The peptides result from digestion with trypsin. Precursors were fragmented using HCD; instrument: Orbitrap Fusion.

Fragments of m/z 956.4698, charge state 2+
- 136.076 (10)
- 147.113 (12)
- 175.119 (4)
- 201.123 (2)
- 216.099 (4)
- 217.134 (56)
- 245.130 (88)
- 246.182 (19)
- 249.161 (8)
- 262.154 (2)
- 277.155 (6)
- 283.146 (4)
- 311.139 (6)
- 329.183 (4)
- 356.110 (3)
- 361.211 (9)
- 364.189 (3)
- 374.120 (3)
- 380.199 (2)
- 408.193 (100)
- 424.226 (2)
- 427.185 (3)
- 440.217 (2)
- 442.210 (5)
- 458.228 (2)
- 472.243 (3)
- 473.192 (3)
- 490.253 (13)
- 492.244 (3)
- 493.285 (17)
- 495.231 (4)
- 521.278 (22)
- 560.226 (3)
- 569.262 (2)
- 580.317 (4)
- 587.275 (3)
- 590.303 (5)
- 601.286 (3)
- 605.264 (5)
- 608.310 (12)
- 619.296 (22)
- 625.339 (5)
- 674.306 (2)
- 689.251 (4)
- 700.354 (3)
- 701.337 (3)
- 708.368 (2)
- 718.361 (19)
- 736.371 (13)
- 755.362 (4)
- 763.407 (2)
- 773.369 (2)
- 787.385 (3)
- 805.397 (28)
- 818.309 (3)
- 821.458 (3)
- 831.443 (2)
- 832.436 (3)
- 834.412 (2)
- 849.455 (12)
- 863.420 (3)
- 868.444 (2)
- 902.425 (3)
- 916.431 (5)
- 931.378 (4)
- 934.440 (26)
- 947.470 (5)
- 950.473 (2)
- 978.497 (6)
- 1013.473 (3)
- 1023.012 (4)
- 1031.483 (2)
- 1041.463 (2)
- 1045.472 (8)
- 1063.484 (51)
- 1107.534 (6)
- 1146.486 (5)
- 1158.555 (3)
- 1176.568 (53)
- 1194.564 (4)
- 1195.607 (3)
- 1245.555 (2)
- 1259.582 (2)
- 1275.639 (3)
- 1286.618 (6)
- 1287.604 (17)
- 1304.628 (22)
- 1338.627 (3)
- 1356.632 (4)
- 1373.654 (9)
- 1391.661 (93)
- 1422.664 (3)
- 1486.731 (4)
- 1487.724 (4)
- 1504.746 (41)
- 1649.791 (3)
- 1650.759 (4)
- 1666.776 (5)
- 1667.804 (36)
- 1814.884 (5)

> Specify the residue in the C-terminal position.
Lysine [K].

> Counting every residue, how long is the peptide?
Peptide length = 16 residues.

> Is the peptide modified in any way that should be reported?
No, there is none to report.

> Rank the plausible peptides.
{"PFYLSQLEESVEEDVK": "high"}

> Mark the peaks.
136.076 Y immonium
147.113 y1
201.123 int. LS
216.099 int. SQ
217.134 a2
245.130 b2
246.182 y2
249.161 int. YL-CO
277.155 int. YL
283.146 int. FY-CO
311.139 int. FY
329.183 int. LSQ
356.110 int. EED-H2O
361.211 y3
364.189 int. YLS
374.120 int. EED
380.199 a3
408.193 b3
424.226 int. FYL
458.228 int. SQLE
472.243 y4-H2O
473.192 int. VEED
490.253 y4
492.244 int. YLSQ
493.285 a4
521.278 b4
580.317 a5
590.303 b5-H2O
601.286 y5-H2O
608.310 b5
619.296 y5
700.354 y6-H2O
701.337 y6-NH3
718.361 y6
736.371 b6
787.385 y7-H2O
805.397 y7
821.458 a7
831.443 b7-H2O
834.412 y14++
849.455 b7
916.431 y8-H2O
934.440 y8
947.470 p-H2O++
978.497 b8
1045.472 y9-H2O
1063.484 y9
1107.534 b9
1158.555 y10-H2O
1176.568 y10
1194.564 b10
1275.639 b11-H2O
1286.618 y11-H2O
1287.604 y11-NH3
1304.628 y11
1373.654 y12-H2O
1391.661 y12
1486.731 y13-H2O
1487.724 y13-NH3
1504.746 y13
1649.791 y14-H2O
1667.804 y14
1814.884 y15

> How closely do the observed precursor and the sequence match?
The error is +5.3 ppm relative to the theoretical m/z of 956.4647.

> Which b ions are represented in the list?
b2, b3, b4, b5, b6, b7, b8, b9 and b10.